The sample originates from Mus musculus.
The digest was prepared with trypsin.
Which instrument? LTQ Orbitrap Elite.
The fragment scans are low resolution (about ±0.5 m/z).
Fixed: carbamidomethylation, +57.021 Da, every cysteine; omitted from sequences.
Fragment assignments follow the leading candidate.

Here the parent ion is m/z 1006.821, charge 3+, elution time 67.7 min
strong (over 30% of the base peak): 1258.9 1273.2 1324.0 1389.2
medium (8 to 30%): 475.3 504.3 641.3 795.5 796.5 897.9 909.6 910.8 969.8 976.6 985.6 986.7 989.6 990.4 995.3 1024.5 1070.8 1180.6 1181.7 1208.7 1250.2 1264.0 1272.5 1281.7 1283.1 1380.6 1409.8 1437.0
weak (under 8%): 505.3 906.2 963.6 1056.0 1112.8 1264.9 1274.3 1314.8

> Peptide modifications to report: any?
No modifications to list.

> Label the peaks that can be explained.
504.3 → y4+
795.5 → y7+
909.6 → y8+
1024.5 → y9+
1281.7 → y12+
1409.8 → y13+
906.2 → y16++
1070.8 → y19++
1272.5 → y23++
475.3 → b4+
1208.7 → b11+
1112.8 → b20++
1437.0 → b26++
505.3 → y4+ isotope
796.5 → y7+ isotope

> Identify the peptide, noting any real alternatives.
NKMTPSGYTLDQCIQTGVDNPGHPFIK
Confidence: 99%
Competing matches: none found

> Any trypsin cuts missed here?
1 found, after K2.